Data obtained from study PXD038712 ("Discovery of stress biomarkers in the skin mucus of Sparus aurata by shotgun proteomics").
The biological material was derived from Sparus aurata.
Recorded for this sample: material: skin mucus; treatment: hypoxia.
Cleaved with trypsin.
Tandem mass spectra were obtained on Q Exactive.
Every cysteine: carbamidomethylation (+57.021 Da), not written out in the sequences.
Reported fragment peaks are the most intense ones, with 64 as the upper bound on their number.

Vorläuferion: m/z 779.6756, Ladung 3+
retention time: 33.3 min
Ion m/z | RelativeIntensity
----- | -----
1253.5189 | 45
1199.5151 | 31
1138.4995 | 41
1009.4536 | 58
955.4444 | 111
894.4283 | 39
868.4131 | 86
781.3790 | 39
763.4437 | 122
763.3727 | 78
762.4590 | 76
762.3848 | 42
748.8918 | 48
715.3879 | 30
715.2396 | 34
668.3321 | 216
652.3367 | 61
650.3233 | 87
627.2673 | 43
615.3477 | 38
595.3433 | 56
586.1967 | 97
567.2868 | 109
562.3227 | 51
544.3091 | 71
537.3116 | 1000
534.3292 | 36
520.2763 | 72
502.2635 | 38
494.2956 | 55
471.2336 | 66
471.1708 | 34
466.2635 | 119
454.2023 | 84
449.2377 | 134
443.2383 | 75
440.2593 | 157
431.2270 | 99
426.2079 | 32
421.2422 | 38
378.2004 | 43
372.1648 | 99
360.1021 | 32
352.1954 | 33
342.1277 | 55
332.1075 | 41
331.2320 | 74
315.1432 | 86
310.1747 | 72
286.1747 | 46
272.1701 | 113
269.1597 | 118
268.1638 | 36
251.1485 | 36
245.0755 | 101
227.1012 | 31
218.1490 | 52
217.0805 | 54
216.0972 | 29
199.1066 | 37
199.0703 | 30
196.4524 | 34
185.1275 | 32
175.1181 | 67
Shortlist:
* TSQHLTPEDEDESSEDPPAPR (near certain)
Mods: none | Monoisotopic mass: 2336.0040 Da | Precursor mass error: +0.4 ppm | Matched intensity: 64% | Backbone bonds with an ion: 15 of 20 | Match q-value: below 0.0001 | Source protein: PEST proteolytic signal-containing nuclear protein (PCNP, A0A671WT71) | Organism: Sparus aurata | Neutral mass: 2336.005 Da | Stretches of unproven order: T1-H4, P7-E8, P18-A19
Assignments: 175.1181 is y_1, 199.0703 is internal ES-H2O, 199.1066 is internal TP, 216.0972 is internal SQ, 217.0805 is internal ES, 227.1012 is internal PE, 245.0755 is internal ED, 251.1485 is internal HL, 269.1597 is y_5²⁺, 272.1701 is y_2, 332.1075 is internal DES, 342.1277 is internal PED, 352.1954 is internal HLT, 360.1021 is internal DED, 426.2079 is a_4, 440.2593 is y_4, 454.2023 is b_4, 471.1708 is internal PEDE, 537.3116 is y_5, 567.2868 is b_5, 586.1967 is internal PEDED, 627.2673 is b_11²⁺, 650.3233 is b_6-H2O, 652.3367 is y_6, 668.3321 is b_6, 715.2396 is internal PEDEDE, 763.3727 is y_7-H2O, 781.3790 is y_7, 868.4131 is y_8, 894.4283 is b_8, 955.4444 is y_9, 1009.4536 is b_9, 1138.4995 is b_10, 1199.5151 is y_11, 1253.5189 is b_11